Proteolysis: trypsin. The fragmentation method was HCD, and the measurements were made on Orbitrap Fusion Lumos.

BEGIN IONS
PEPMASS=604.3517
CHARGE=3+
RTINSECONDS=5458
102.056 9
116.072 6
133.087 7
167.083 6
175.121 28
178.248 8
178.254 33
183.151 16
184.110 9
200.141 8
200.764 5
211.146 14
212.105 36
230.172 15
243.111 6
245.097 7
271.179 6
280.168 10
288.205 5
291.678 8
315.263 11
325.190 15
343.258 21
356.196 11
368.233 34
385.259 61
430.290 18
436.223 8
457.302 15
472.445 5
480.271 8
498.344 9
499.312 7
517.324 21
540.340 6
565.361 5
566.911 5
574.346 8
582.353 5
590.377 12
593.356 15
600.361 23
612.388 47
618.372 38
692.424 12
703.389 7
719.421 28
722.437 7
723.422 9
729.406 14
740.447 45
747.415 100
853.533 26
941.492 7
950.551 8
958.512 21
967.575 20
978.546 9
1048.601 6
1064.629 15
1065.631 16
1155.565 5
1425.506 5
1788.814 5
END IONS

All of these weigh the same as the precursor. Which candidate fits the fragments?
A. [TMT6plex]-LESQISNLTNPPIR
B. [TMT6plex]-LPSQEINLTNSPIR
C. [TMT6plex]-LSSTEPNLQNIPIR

Option C: [TMT6plex]-LSSTEPNLQNIPIR.

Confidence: firm, 99%
Matched peaks:
* 102.056 = imm E
* 175.121 = y1
* 183.151 = int IP-CO
* 184.110 = int PN-CO
* 211.146 = int IP
* 212.105 = int PN
* 230.172 = cleaved tag
* 243.111 = int QN
* 271.179 = y2-NH3
* 288.205 = y2
* 315.263 = a1
* 325.190 = int PNL
* 343.258 = b1
* 356.196 = int NLQ
* 368.233 = y3-NH3
* 385.259 = y3
* 430.290 = b2
* 498.344 = y4
* 499.312 = b3-H2O
* 517.324 = b3
* 590.377 = a4
* 600.361 = b4-H2O
* 612.388 = y5
* 618.372 = b4
* 719.421 = a5
* 723.422 = y6-NH3
* 729.406 = b5-H2O
* 740.447 = y6
* 747.415 = b5
* 853.533 = y7
* 941.492 = b7-NH3
* 950.551 = y8-NH3
* 958.512 = b7
* 967.575 = y8
* 1064.629 = y9
* 1065.631 = y9 13C